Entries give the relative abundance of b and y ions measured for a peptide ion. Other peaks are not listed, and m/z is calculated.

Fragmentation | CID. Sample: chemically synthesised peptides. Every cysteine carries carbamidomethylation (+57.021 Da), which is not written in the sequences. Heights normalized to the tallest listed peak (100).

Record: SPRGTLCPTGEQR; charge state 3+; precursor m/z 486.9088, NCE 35
pic 152.092 / 0.1 y2++
pic 171.100 / 0.7 b3++
pic 175.119 / 2.9 y1+
pic 185.092 / 1.7 b2+
pic 216.614 / 0.4 y3++
pic 245.124 / 0.5 y4++
pic 250.135 / 0.5 b5++
pic 303.178 / 16.3 y2+
pic 306.677 / 5.9 b6++
pic 341.193 / 10.9 b3+
pic 344.175 / 76.1 y6++
pic 386.692 / 96.4 b7++
pic 398.215 / 1.6 b4+
pic 424.190 / 25.3 y7++
pic 432.220 / 4.0 y3+
pic 435.219 / 7.1 b8++
pic 480.732 / 61.9 y8++
pic 489.242 / 0.6 y4+
pic 499.262 / 3.0 b5+
pic 514.253 / 4.2 b10++
pic 531.256 / 0.3 y9++
pic 559.767 / 1.1 y10++
pic 578.774 / 4.8 b11++
pic 590.289 / 6.2 y5+
pic 612.346 / 26.6 b6+
pic 637.817 / 1.5 y11++
pic 686.344 / 1.4 y12++
pic 687.342 / 100.0 y6+
pic 772.377 / 54.5 b7+
pic 847.373 / 1.2 y7+
pic 869.430 / 0.1 b8+
pic 970.477 / 0.1 b9+

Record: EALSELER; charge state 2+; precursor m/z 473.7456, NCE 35
pic 175.119 / 42.9 y1+
pic 201.087 / 10.7 b2+
pic 304.162 / 62.5 y2+
pic 314.171 / 6.2 b3+
pic 317.164 / 2.9 y5++
pic 373.706 / 46.8 y6++
pic 401.203 / 2.2 b4+
pic 409.224 / 0.9 y7++
pic 417.246 / 96.0 y3+
pic 530.246 / 1.7 b5+
pic 546.288 / 72.7 y4+
pic 633.320 / 100.0 y5+
pic 643.330 / 1.8 b6+
pic 746.404 / 20.0 y6+
pic 772.372 / 2.0 b7+
pic 817.441 / 0.6 y7+

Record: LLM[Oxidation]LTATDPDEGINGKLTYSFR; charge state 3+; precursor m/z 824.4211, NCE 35
pic 286.645 / 3.3 y4++
pic 322.187 / 0.9 y2+
pic 337.169 / 0.9 y5++
pic 374.211 / 6.7 b3+
pic 409.219 / 2.0 y3+
pic 486.269 / 4.0 y8++
pic 487.295 / 4.6 b4+
pic 543.291 / 8.5 y9++
pic 572.283 / 11.1 y4+
pic 588.343 / 8.2 b5+
pic 599.833 / 2.6 y10++
pic 628.343 / 4.9 y11++
pic 659.380 / 23.3 b6+
pic 673.330 / 11.0 y5+
pic 692.865 / 20.9 y12++
pic 750.378 / 20.8 y13++
pic 760.427 / 34.3 b7+
pic 786.414 / 100.0 y6+
pic 843.424 / 5.3 b16++
pic 856.418 / 17.8 y15++
pic 875.454 / 12.0 b8+
pic 899.966 / 4.8 b17++
pic 906.942 / 63.4 y16++
pic 914.509 / 6.5 y7+
pic 942.460 / 67.5 y17++
pic 950.490 / 2.8 b18++
pic 971.531 / 5.4 y8+
pic 972.507 / 3.2 b9+
pic 992.984 / 64.3 y18++
pic 1049.526 / 44.4 y19++
pic 1075.538 / 4.1 b20++
pic 1085.574 / 9.3 y9+
pic 1087.534 / 8.9 b10+
pic 1123.044 / 13.1 y20++
pic 1149.072 / 1.6 b21++
pic 1179.586 / 3.7 y21++
pic 1198.658 / 2.7 y10+
pic 1216.577 / 2.1 b11+
pic 1255.679 / 1.7 y11+
pic 1273.598 / 0.5 b12+
pic 1384.722 / 6.8 y12+
pic 1386.682 / 8.9 b13+
pic 1500.725 / 3.6 b14+
pic 1596.802 / 0.7 y14+

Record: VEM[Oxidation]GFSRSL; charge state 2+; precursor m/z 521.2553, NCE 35
pic 219.134 / 9.8 y2+
pic 229.118 / 35.0 b2+
pic 305.171 / 2.0 y5++
pic 333.682 / 2.4 y6++
pic 375.235 / 22.1 y3+
pic 376.154 / 30.1 b3+
pic 407.200 / 93.2 y7++
pic 412.192 / 10.9 b7++
pic 433.175 / 27.8 b4+
pic 455.708 / 100.0 b8++
pic 462.267 / 57.6 y4+
pic 471.721 / 28.9 y8++
pic 580.244 / 18.7 b5+
pic 609.336 / 21.4 y5+
pic 666.357 / 64.7 y6+
pic 667.276 / 28.9 b6+
pic 813.392 / 81.6 y7+
pic 823.377 / 21.0 b7+
pic 910.409 / 9.2 b8+
pic 942.435 / 2.8 y8+